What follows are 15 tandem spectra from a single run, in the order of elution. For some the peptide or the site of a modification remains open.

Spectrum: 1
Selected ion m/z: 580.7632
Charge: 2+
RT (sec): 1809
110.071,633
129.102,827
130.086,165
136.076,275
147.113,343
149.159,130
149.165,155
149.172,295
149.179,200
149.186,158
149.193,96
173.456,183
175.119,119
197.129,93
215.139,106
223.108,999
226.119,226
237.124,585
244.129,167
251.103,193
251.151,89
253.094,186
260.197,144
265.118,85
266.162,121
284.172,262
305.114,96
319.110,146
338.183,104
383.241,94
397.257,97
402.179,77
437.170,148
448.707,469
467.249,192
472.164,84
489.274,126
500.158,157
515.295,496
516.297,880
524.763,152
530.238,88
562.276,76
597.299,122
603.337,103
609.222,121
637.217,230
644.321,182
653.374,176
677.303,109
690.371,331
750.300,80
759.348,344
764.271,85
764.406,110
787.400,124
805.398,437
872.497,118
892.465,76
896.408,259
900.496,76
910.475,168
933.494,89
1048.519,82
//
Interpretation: TYHDSC(cam)HLK
Chance of being right: 99%
Theoretical neutral mass: 1159.5080 Da
Error: +3.3 ppm
Ions assigned:
| m/z | ion |
|---|---|
| 110.07 | H immonium |
| 129.10 | y_1-H2O |
| 130.09 | y_1-NH3 |
| 136.08 | Y immonium |
| 147.11 | y_1 |
| 237.12 | a_2 |
| 260.20 | y_2 |
| 265.12 | b_2 |
| 397.26 | y_3 |
| 402.18 | b_3 |
| 448.71 | y_7 2+ |
| 500.16 | internal HDSC(cam) |
| 530.24 | y_8 2+ |
| 644.32 | y_5 |
| 759.35 | y_6 |
| 764.27 | b_6 |
| 896.41 | y_7 |

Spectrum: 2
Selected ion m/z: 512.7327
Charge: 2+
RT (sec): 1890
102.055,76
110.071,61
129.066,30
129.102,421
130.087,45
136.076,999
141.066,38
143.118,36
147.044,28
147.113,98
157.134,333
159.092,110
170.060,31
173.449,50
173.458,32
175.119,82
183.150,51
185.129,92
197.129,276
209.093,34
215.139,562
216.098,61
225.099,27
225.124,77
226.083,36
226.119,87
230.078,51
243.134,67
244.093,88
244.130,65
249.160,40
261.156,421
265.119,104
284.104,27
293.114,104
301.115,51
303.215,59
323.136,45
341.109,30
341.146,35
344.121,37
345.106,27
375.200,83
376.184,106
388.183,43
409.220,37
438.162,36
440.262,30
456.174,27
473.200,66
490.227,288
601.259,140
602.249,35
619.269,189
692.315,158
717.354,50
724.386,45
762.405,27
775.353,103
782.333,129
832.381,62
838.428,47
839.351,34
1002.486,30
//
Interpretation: ELYENN(deam)NK
Chance of being right: 90%
Not ruled out: ELYEN(deam)NNK, 5%
The peaks do not settle the modification site.
Theoretical neutral mass: 1023.4509 Da
Error: -0.1 ppm
Ions assigned (first sequence):
| m/z | ion |
|---|---|
| 102.06 | a_1 |
| 129.10 | y_1-H2O |
| 130.09 | y_1-NH3 |
| 136.08 | Y immonium |
| 147.11 | y_1 |
| 215.14 | a_2 |
| 216.10 | internal EN-CO |
| 225.12 | b_2-H2O |
| 226.08 | internal EN-H2O |
| 230.08 | internal NN(deam) |
| 243.13 | b_2 |
| 244.09 | internal EN |
| 244.13 | y_2-NH3 |
| 261.16 | y_2 |
| 265.12 | internal YE-CO |
| 293.11 | internal YE |
| 344.12 | internal NN(deam)N |
| 376.18 | y_3 |
| 388.18 | b_3-H2O |
| 473.20 | y_4-NH3 |
| 490.23 | y_4 |
| 601.26 | y_5-H2O |
| 602.25 | y_5-NH3 |
| 619.27 | y_5 |
| 782.33 | y_6 |

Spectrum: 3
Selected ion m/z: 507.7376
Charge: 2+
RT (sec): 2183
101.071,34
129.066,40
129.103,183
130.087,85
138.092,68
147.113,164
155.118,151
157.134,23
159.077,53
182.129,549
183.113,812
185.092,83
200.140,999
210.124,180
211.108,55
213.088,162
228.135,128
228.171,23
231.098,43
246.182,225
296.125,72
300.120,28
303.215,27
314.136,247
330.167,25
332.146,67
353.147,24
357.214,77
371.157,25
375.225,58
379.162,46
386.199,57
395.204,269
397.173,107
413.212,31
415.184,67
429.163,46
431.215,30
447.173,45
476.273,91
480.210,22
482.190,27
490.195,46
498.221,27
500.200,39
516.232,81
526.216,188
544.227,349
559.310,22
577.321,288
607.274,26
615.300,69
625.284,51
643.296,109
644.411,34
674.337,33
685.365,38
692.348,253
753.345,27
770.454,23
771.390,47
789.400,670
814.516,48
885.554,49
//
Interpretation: unknown

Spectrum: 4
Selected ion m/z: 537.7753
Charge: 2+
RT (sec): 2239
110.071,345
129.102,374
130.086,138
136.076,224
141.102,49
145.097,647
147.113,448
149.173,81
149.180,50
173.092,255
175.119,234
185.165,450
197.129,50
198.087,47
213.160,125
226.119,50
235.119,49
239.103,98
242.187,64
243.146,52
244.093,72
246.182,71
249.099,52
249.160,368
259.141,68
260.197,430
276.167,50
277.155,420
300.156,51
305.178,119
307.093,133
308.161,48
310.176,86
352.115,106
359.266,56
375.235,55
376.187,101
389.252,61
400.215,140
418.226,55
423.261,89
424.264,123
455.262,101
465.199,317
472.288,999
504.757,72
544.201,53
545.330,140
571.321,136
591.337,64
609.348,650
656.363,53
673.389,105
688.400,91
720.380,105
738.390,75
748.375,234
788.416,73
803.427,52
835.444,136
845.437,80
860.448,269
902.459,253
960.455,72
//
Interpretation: TAGGN(deam)QADIVK
Chance of being right: 98%
Theoretical neutral mass: 1073.5353 Da
Error: +0.7 ppm
Ions assigned:
| m/z | ion |
|---|---|
| 129.10 | y_1-H2O |
| 130.09 | y_1-NH3 |
| 145.10 | a_2 |
| 147.11 | y_1 |
| 173.09 | b_2 |
| 246.18 | y_2 |
| 300.16 | internal ADI |
| 359.27 | y_3 |
| 545.33 | y_5 |
| 656.36 | y_6-NH3 |
| 673.39 | y_6 |
| 788.42 | y_7 |
| 845.44 | y_8 |
| 902.46 | y_9 |

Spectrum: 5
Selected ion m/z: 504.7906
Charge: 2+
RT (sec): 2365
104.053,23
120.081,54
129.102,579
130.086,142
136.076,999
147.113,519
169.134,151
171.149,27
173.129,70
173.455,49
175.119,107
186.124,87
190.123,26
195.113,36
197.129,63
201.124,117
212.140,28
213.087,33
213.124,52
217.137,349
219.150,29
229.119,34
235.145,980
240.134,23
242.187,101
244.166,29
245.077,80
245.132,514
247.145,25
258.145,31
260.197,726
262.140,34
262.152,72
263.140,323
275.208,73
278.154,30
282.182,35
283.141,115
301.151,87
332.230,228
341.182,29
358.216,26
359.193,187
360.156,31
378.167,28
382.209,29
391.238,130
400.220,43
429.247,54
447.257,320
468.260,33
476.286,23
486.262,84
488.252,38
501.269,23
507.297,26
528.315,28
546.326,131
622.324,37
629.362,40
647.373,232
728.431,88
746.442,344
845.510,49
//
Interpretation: YVVTVN(deam)GKK
Chance of being right: 99%
Theoretical neutral mass: 1007.5651 Da
Error: +1.5 ppm
Ions assigned:
| m/z | ion |
|---|---|
| 129.10 | y_1-H2O |
| 130.09 | y_1-NH3 |
| 136.08 | Y immonium |
| 147.11 | y_1 |
| 173.13 | internal VT-CO |
| 186.12 | internal GK |
| 201.12 | internal VT |
| 235.15 | a_2 |
| 245.13 | b_2-H2O |
| 263.14 | b_2 |
| 275.21 | y_2 |
| 301.15 | internal N(deam)GK |
| 332.23 | y_3 |
| 400.22 | internal VN(deam)GK |
| 429.25 | y_4-H2O |
| 447.26 | y_4 |
| 546.33 | y_5 |
| 629.36 | y_6-H2O |
| 647.37 | y_6 |
| 728.43 | y_7-H2O |
| 746.44 | y_7 |
| 845.51 | y_8 |

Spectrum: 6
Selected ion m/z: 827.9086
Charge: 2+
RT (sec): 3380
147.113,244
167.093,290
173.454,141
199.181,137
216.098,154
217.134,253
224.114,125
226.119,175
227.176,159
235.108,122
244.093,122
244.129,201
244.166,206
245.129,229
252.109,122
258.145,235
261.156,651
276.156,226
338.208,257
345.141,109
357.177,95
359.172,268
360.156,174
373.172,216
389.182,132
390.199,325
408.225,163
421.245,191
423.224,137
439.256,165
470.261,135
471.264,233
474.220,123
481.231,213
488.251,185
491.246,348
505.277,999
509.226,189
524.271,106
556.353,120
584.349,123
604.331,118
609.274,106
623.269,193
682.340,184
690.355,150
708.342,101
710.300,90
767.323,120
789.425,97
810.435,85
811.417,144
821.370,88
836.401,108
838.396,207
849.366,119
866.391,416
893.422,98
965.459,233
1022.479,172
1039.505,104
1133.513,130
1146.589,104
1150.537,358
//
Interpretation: (cam)-WAGHNSGVVGQPFNK
Chance of being right: 55%
Not ruled out: WAGH(cam)NSGVVGQPFNK, 15%
The peaks do not settle the modification site.
Ions assigned (first sequence):
| m/z | ion |
|---|---|
| 147.11 | y_1 |
| 217.13 | internal PF-CO |
| 224.11 | internal HN-CO |
| 226.12 | internal QP |
| 244.13 | y_2-NH3 |
| 245.13 | internal PF |
| 252.11 | internal HN |
| 261.16 | y_2 |
| 359.17 | internal PFN |
| 408.23 | y_3 |
| 481.23 | a_4 |
| 488.25 | y_4-NH3 |
| 505.28 | y_4 |
| 509.23 | b_4 |
| 623.27 | b_5 |
| 690.36 | y_6 |
| 710.30 | b_6 |
| 767.32 | b_7 |
| 789.43 | y_7 |
| 838.40 | a_8 |
| 849.37 | b_8-NH3 |
| 866.39 | b_8 |
| 965.46 | b_9 |
| 1022.48 | b_10 |
| 1133.51 | b_11-NH3 |
| 1146.59 | y_11 |
| 1150.54 | b_11 |

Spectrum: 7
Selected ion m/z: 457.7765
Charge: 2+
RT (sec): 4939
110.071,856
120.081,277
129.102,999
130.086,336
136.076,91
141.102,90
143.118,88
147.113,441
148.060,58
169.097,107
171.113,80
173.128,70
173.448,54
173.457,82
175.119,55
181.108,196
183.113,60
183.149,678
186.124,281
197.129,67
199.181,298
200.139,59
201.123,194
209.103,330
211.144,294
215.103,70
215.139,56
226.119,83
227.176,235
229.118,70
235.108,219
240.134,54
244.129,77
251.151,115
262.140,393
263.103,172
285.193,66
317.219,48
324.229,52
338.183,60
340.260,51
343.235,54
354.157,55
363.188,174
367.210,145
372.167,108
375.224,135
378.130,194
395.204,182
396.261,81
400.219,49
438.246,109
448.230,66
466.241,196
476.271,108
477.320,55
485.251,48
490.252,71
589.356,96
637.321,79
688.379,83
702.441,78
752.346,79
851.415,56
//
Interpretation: unidentified

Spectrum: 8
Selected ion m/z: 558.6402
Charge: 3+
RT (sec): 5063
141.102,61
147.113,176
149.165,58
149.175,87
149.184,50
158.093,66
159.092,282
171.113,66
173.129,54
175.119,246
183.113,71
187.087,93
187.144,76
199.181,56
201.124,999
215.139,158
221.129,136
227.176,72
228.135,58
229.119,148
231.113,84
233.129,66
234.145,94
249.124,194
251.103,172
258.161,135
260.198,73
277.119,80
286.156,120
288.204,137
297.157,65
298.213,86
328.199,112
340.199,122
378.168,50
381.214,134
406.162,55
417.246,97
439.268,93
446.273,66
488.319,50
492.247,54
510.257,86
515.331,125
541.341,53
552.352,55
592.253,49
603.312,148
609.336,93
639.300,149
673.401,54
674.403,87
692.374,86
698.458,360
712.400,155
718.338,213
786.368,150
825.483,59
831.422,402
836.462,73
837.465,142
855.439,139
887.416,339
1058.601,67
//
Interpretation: LGGSIGMSSWPGK(cam)VLK
Chance of being right: 35%
Ions assigned:
| m/z | ion |
|---|---|
| 147.11 | y_1 |
| 159.09 | W immonium |
| 171.11 | b_2 |
| 228.14 | b_3 |
| 260.20 | y_2 |
| 297.16 | b_4-H2O |
| 698.46 | y_6 |
| 1058.60 | y_9 |

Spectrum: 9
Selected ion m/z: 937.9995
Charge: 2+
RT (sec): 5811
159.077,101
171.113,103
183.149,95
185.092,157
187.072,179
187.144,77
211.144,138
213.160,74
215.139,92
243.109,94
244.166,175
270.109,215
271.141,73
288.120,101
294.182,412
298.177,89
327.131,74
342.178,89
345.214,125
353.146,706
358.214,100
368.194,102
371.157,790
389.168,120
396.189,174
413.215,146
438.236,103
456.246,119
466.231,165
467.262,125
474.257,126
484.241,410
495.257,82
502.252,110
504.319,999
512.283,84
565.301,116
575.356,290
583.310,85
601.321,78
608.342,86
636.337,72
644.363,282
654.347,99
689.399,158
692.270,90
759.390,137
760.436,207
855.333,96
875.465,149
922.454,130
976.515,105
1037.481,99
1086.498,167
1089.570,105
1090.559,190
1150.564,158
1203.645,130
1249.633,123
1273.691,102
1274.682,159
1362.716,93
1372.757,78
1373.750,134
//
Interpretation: DATTIVAINTN(deam)ANAPIFK
Chance of being right: 99%
Theoretical neutral mass: 1873.9785 Da
Error: +3.1 ppm
Ions assigned:
| m/z | ion |
|---|---|
| 159.08 | a_2 |
| 171.11 | internal VA |
| 183.15 | internal PI-CO |
| 187.07 | b_2 |
| 187.14 | internal TI-CO |
| 211.14 | internal PI |
| 213.16 | internal IV |
| 215.14 | internal TI |
| 270.11 | b_3-H2O |
| 288.12 | b_3 |
| 294.18 | y_2 |
| 358.21 | internal PIF |
| 371.16 | b_4-H2O |
| 389.17 | b_4 |
| 474.26 | a_5 |
| 484.24 | b_5-H2O |
| 502.25 | b_5 |
| 504.32 | y_4 |
| 575.36 | y_5 |
| 583.31 | b_6-H2O |
| 601.32 | b_6 |
| 654.35 | b_7-H2O |
| 689.40 | y_6 |
| 760.44 | y_7 |
| 875.47 | y_8 |
| 976.52 | y_9 |
| 1090.56 | y_10 |
| 1203.65 | y_11 |
| 1274.68 | y_12 |
| 1373.75 | y_13 |

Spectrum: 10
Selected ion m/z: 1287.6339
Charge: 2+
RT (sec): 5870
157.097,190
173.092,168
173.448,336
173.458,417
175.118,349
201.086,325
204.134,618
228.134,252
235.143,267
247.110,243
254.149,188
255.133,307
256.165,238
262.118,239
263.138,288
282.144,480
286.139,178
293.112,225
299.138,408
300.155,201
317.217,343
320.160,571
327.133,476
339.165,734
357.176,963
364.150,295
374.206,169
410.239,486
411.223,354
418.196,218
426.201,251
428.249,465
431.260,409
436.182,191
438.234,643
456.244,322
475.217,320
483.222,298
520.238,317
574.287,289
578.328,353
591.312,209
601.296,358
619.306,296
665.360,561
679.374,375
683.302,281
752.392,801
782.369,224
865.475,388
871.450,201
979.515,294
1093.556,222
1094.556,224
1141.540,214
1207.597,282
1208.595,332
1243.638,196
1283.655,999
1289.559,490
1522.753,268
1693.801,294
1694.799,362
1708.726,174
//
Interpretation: EAVGVYYVGNGGTVN(deam)NNLSSFNIGK
Chance of being right: 50%
Not ruled out: EAVGVYYVGN(deam)GGTVNNNLSSFNIGK, 20%; EAVGVYYVGNGGTVNN(deam)NLSSFNIGK, 15%
The peaks do not settle the modification site.
Ions assigned (first sequence):
| m/z | ion |
|---|---|
| 157.10 | internal VG |
| 173.09 | a_2 |
| 201.09 | b_2 |
| 204.13 | y_2 |
| 228.13 | internal NL |
| 235.14 | internal VY-CO |
| 256.17 | internal VGV |
| 262.12 | internal FN |
| 263.14 | internal VY |
| 282.14 | b_3-H2O |
| 299.14 | internal YY-CO |
| 300.16 | b_3 |
| 317.22 | y_3 |
| 320.16 | internal GVY |
| 327.13 | internal YY |
| 339.17 | b_4-H2O |
| 357.18 | b_4 |
| 426.20 | internal VYY |
| 428.25 | a_5 |
| 431.26 | y_4 |
| 436.18 | internal SSFN |
| 438.23 | b_5-H2O |
| 456.24 | b_5 |
| 483.22 | internal GVYY |
| 578.33 | y_5 |
| 591.31 | a_6 |
| 601.30 | b_6-H2O |
| 619.31 | b_6 |
| 665.36 | y_6 |
| 752.39 | y_7 |
| 782.37 | b_7 |
| 865.48 | y_8 |
| 979.52 | y_9 |
| 1093.56 | y_10 |
| 1094.56 | y_10 13C |
| 1208.60 | y_11 |
| 1522.75 | y_15 |
| 1693.80 | y_17 |
| 1694.80 | y_17 13C |

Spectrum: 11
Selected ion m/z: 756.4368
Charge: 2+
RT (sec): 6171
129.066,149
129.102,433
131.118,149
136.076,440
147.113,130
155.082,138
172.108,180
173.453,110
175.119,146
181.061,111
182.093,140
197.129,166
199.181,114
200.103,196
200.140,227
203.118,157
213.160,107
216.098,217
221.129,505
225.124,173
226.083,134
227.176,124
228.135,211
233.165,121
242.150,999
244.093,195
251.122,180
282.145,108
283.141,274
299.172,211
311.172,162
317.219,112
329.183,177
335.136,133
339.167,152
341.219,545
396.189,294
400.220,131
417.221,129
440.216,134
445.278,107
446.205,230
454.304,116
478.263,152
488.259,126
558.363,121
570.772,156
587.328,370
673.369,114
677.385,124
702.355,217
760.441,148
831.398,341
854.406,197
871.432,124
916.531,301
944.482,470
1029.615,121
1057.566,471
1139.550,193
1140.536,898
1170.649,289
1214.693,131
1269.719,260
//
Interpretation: IQVILLEDVAGQGR selected as M+1
Chance of being right: 99%
Theoretical neutral mass: 1509.8515 Da
Ions assigned:
| m/z | ion |
|---|---|
| 175.12 | y_1 |
| 225.12 | b_2-NH3 |
| 228.14 | internal VAG |
| 242.15 | b_2 |
| 341.22 | b_3 |
| 417.22 | y_4 |
| 454.30 | b_4 |
| 488.26 | y_5 |
| 587.33 | y_6 |
| 702.36 | y_7 |
| 831.40 | y_8 |
| 944.48 | y_9 |
| 1057.57 | y_10 |
| 1170.65 | y_11 |
| 1269.72 | y_12 |

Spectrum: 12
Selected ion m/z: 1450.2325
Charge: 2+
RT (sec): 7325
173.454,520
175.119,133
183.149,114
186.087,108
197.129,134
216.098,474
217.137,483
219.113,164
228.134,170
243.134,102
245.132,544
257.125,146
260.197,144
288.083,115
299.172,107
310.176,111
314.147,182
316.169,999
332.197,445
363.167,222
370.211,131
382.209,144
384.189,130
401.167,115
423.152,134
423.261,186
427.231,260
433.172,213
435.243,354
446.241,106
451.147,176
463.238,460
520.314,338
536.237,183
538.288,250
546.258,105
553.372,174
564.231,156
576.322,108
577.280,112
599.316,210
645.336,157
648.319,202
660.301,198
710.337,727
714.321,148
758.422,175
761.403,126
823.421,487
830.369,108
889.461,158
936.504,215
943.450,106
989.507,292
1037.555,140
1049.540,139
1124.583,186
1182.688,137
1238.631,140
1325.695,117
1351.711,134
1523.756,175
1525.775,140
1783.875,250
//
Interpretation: MIAFIGGAQINPYGDLNSTIIGDDYIK
Chance of being right: 99%
Theoretical neutral mass: 2898.4473 Da
Error: +1.1 ppm
Ions assigned:
| m/z | ion |
|---|---|
| 186.09 | internal GGA |
| 217.14 | a_2 |
| 219.11 | internal AF |
| 228.13 | internal IN |
| 245.13 | b_2 |
| 257.13 | internal GAQ |
| 260.20 | y_2 |
| 288.08 | internal GDD |
| 299.17 | internal IGGA |
| 314.15 | internal GGAQ |
| 316.17 | b_3 |
| 332.20 | internal IAF |
| 370.21 | internal GAQI |
| 401.17 | internal IGDD |
| 423.26 | y_3 |
| 427.23 | internal AQIN |
| 433.17 | internal PYGD |
| 435.24 | a_4 |
| 451.15 | internal GDDY |
| 463.24 | b_4 |
| 538.29 | y_4 |
| 546.26 | internal PYGDL |
| 576.32 | b_5 |
| 660.30 | internal PYGDLN |
| 710.34 | y_6 |
| 761.40 | b_8 |
| 823.42 | y_7 |
| 889.46 | b_9 |
| 936.50 | y_8 |
| 1037.56 | y_9 |
| 1124.58 | y_10 |
| 1238.63 | y_11 |
| 1351.71 | y_12 |
| 1523.76 | y_14 |
| 1783.88 | y_16 |

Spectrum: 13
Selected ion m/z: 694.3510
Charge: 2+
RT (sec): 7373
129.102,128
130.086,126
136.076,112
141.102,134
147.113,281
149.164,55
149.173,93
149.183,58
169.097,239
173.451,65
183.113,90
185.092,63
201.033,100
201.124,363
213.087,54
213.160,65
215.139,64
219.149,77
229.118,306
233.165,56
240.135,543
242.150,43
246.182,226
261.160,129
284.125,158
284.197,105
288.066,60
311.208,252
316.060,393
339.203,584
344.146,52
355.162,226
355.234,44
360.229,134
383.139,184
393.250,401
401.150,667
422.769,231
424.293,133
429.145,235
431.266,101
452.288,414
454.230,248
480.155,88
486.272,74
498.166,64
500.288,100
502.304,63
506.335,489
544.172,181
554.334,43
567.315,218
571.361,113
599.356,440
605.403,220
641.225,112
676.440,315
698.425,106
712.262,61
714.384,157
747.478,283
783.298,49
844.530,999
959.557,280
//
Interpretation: C(pyrocam)GDIDPAAVLFVK
Chance of being right: 75%
Ions assigned:
| m/z | ion |
|---|---|
| 129.10 | y_1-H2O |
| 130.09 | y_1-NH3 |
| 141.10 | internal PA-CO |
| 147.11 | y_1 |
| 169.10 | internal PA |
| 185.09 | internal DP-CO |
| 201.03 | b_2 |
| 201.12 | internal DI-CO |
| 213.09 | internal DP |
| 213.16 | internal VL |
| 229.12 | internal DI |
| 233.17 | internal LF-CO |
| 240.14 | internal PAA |
| 242.15 | internal AAV |
| 246.18 | y_2 |
| 261.16 | internal LF |
| 284.13 | internal DPA |
| 284.20 | internal AVL |
| 288.07 | a_3 |
| 316.06 | b_3 |
| 339.20 | internal PAAV |
| 344.15 | internal DID |
| 355.16 | internal DPAA |
| 355.23 | internal AAVL |
| 360.23 | internal VLF |
| 393.25 | y_3 |
| 401.15 | a_4 |
| 422.77 | y_8 2+ |
| 429.15 | b_4 |
| 431.27 | internal AVLF |
| 452.29 | internal PAAVL |
| 506.34 | y_4 |
| 544.17 | b_5 |
| 599.36 | internal PAAVLF |
| 605.40 | y_5 |
| 641.23 | b_6 |
| 676.44 | y_6 |
| 712.26 | b_7 |
| 747.48 | y_7 |
| 783.30 | b_8 |
| 844.53 | y_8 |
| 959.56 | y_9 |

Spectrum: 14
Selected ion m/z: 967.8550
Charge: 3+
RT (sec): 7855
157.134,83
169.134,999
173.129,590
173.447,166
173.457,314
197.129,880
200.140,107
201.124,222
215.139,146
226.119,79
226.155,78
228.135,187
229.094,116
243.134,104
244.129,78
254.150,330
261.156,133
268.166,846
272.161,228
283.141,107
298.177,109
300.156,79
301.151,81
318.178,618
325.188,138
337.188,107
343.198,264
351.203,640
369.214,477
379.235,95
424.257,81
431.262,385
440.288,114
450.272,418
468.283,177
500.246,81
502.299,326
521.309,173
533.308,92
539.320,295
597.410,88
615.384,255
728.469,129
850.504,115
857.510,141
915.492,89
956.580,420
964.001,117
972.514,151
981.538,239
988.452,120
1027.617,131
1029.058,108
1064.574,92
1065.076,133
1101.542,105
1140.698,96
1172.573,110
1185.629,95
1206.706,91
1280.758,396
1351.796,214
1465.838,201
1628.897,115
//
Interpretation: unidentified

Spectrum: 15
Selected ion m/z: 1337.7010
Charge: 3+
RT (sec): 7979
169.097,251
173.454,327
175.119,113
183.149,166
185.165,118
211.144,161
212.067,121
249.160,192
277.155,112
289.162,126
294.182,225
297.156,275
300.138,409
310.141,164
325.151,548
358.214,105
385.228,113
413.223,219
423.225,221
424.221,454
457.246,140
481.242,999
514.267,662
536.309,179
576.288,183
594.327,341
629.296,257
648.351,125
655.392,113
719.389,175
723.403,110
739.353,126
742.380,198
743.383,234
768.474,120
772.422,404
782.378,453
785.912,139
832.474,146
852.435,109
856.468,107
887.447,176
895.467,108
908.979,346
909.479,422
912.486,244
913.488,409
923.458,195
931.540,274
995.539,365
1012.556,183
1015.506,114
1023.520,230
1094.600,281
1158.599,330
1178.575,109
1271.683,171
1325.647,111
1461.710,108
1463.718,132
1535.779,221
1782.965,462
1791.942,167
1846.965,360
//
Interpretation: ALIPILNAVDMSTLPPDILMDIQPIFYQDPIDATQK selected as M+1
Chance of being right: 40%
Not ruled out: ALIPILN(deam)AVDMSTLPPDILMDIQPIFYQDPIDATQK, 15%
The extra dalton could be deamidation or an isotope peak.
Ions assigned (first sequence):
| m/z | ion |
|---|---|
| 358.21 | y_3-H2O |
| 772.42 | y_7 |
| 887.45 | y_8 |
| 1015.51 | y_9 |
| 1178.58 | y_10 |
| 1325.65 | y_11 |
| 1535.78 | y_13 |

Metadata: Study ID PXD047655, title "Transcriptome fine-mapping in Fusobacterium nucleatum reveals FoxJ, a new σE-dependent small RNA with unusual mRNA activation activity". The sample comes from Fusobacterium nucleatum subsp. nucleatum ATCC 23726. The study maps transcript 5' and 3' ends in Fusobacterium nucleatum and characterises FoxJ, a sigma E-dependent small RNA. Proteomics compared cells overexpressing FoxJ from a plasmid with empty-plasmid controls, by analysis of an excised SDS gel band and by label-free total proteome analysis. Gel band excision with in-gel trypsin digestion, or reduction/alkylation, acetone precipitation, Lys-C/trypsin digestion of total protein; nanoLC-MS/MS on Orbitrap Fusion ETD with EASY-nLC 1000; MaxQuant label-free quantification. Sample details: strain: ATCC 23726; material: cells; genome: NZ_CP028109.1. Peptides were generated by digestion with trypsin. Instrument: Orbitrap Fusion (fragmentation by HCD).